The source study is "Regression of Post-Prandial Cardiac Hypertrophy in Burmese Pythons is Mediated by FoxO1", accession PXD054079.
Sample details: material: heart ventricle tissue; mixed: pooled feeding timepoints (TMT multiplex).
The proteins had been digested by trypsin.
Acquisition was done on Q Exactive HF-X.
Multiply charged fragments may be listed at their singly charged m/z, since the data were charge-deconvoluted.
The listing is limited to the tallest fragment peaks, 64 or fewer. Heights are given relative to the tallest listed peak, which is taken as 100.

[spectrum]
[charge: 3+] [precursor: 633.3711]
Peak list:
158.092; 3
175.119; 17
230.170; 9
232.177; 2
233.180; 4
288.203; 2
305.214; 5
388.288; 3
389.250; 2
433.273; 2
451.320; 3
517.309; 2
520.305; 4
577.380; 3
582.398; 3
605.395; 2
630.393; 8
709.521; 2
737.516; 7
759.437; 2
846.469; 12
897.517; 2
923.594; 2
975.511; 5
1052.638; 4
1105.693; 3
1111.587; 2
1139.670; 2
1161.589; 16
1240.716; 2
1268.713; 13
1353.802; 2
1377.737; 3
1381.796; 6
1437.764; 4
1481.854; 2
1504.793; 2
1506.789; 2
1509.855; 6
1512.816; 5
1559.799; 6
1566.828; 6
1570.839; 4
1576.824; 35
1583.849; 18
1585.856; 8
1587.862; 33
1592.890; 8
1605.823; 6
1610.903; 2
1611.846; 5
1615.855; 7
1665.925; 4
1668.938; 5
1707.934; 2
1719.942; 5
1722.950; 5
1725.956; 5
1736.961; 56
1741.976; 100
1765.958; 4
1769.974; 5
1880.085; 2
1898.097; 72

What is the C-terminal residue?
R, arginine.

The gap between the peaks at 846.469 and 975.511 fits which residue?
Gap 129.042: glutamate (E), residue mass 129.043.

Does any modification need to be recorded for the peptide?
Yes, the peptide has a TMTpro tag on the N-terminus and a TMTpro tag on K1.

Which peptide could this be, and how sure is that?
[+304.2071]-K[+304.2071]WESELQTLR (very high)

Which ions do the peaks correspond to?
y1-NH3 (158.092), y1 (175.119), y2 (288.203), intact tag (305.214), y3 (389.250), y4 (517.309), y5 (630.393), a1 (709.521), b1 (737.516), y6 (759.437), y7 (846.469), b2 (923.594), y8 (975.511), b3 (1052.638), b4 (1139.670), y9 (1161.589), a5 (1240.716), b5 (1268.713), a6 (1353.802), b6 (1381.796), a7 (1481.854), b7 (1509.855), b8-H2O (1592.890), b8 (1610.903), precursor (1898.097)

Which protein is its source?
Homer protein homolog 2 (HOMER2, A0A9F5J372), residues 118 to 127.

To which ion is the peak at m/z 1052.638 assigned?
m/z 1052.638 is labelled b3, which refers to the first 3 residues (KWE), charge 1+.

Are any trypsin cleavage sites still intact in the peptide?
missed=1; after K1.